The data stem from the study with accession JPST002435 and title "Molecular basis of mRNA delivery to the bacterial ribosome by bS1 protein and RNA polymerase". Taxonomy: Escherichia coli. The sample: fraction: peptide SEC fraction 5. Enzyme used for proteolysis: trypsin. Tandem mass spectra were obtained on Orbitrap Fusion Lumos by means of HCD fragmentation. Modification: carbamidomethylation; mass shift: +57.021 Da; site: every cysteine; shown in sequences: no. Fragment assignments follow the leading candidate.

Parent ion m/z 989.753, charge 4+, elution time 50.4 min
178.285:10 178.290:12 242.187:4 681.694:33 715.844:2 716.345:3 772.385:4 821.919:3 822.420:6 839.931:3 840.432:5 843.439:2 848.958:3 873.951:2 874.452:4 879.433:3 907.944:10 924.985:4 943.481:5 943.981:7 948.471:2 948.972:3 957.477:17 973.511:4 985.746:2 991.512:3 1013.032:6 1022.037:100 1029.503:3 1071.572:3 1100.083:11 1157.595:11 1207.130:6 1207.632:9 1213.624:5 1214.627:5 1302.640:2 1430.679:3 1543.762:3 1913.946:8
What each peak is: y18²⁺ at 1022.037, y18³⁺ at 681.694, b19²⁺ at 957.477, y21²⁺ at 1157.595, y20²⁺ at 1100.083, b18²⁺ at 907.944, y22²⁺ M+1 at 1207.632, b19 at 1913.946, y18-H2O²⁺ at 1013.032, b16²⁺ M+1 at 822.420, y22²⁺ at 1207.130, b12 M+1 at 1214.627, y14²⁺ M+1 at 840.432, b12 at 1213.624, y16²⁺ at 924.985, y17²⁺ at 973.511, b15²⁺ at 772.385, b16²⁺ at 821.919, b19-H2O²⁺ M+1 at 948.972, b15 at 1543.762, y19²⁺ at 1071.572, b14²⁺ M+1 at 716.345, y14²⁺ at 839.931, b10 at 1029.503, b17²⁺ at 879.433, b14 at 1430.679, b19-H2O²⁺ at 948.471, b14²⁺ at 715.844
First choice: VTTFGESHGLALGCIVDGVPPGIPLTEADLQHDLDRR
Chance of being right: 0.90
Other candidates: none
PTMs: only the fixed ones
Calculated monoisotopic mass: 3954.9898 Da
Intensity explained: 83%
Bond coverage: 11 of 36
From protein: Chorismate synthase (aroC, P63610)
Residues: 12-48
Protein's organism: Escherichia coli
Neutral mass: 3954.983 Da